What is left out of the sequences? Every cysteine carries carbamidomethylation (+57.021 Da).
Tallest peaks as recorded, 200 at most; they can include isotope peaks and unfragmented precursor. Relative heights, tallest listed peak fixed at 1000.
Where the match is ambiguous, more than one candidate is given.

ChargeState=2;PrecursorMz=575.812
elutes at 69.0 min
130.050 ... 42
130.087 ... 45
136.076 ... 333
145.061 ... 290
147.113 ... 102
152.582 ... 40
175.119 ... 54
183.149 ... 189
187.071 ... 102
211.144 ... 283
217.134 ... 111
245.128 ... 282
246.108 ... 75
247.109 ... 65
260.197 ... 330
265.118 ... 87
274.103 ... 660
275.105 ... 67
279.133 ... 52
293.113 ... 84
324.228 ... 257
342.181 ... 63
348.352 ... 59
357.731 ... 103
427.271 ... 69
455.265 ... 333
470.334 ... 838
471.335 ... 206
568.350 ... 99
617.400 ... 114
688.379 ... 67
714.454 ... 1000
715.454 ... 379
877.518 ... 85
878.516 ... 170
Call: SGEYPFPLIK, probability 99%
PTMs: none
Molecular formula: C56H83N11O15
Calculated mass: 1149.6070 Da
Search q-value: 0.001
Protein match: Medium-chain specific acyl-CoA dehydrogenase, mitochondrial (Acadm, P45952)
Residues: 70-79
Observed mass: 1149.609 Da
Ions assigned: y1-NH3 = 130.087, imm Y = 136.076, b2 = 145.061, y1 = 147.113, internal-PL-CO = 183.149, internal-GE = 187.071, internal-PL = 211.144, internal-PF-CO = 217.134, internal-PF = 245.128, a3 = 246.108, y2 = 260.197, internal-EY-CO = 265.118, b3 = 274.103, b3 isotope = 275.105, internal-EY = 293.113, internal-PLI = 324.228, internal-PFP = 342.181, y6++ = 357.731, internal-PFPL = 455.265, y4 = 470.334, y4 isotope = 471.335, internal-PFPLI = 568.350, y5 = 617.400, y6 = 714.454, y6 isotope = 715.454, y7 = 877.518

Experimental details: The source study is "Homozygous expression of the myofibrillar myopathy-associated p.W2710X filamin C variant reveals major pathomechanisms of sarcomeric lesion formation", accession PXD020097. In terms of species, the sample is from Mus musculus. Sample conditions: material: soleus muscle fiber sarcoplasm, laser-microdissected; extract: tryptic digest. Proteolytic enzyme: trypsin. Run on Q Exactive.